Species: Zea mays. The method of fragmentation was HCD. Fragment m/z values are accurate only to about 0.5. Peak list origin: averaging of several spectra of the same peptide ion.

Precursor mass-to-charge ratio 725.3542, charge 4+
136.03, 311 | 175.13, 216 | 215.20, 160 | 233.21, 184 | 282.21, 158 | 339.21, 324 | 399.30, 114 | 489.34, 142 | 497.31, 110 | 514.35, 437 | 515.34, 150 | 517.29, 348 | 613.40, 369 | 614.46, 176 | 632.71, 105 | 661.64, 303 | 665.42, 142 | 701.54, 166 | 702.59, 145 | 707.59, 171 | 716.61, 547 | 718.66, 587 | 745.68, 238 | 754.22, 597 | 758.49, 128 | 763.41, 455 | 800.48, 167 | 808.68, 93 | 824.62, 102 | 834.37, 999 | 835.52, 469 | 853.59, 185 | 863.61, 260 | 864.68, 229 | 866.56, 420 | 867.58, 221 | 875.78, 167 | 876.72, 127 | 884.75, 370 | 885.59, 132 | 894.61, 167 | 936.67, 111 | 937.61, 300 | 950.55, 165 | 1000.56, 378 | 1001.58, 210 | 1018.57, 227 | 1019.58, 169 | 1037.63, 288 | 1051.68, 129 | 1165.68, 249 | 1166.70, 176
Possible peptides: {"DTYHFVAPSITC[Carbamidomethyl]ANGVQSSHLVNPAGR": "secure"}
PTMs: carbamidomethylation on C12 | Monoisotopic mass: 2897.3879 Da | Intensity explained: 59% | Cleavages seen: 14 of 26 | Order not shown by the fragments: D1-H4, F5-V6, A7-I10, T11-C12, G15-V16, H20-L21, N23-P24, A25-G26
Identified fragments: 834.37 (b7 or y16^2) | 754.22 (y15^2) | 718.66 (y14^2) | 763.41 (b6) | 514.35 (y5) | 866.56 (b24^3) | 1000.56 (b9-H2O) | 884.75 (y17^2) | 613.40 (y6) | 517.29 (b4) | 136.03 (Y immonium) | 661.64 (y13^2) | 1037.63 (y10) | 863.61 (y8) | 1165.68 (y11) | 1018.57 (b9 or b19^2) | 175.13 (y1) | 1001.58 (b9-H2O iso1) | 614.46 (y6 iso1) | 1166.70 (y11 iso1) | 950.55 (y9) | 215.20 (y2-NH3) | 515.34 (y5 iso1)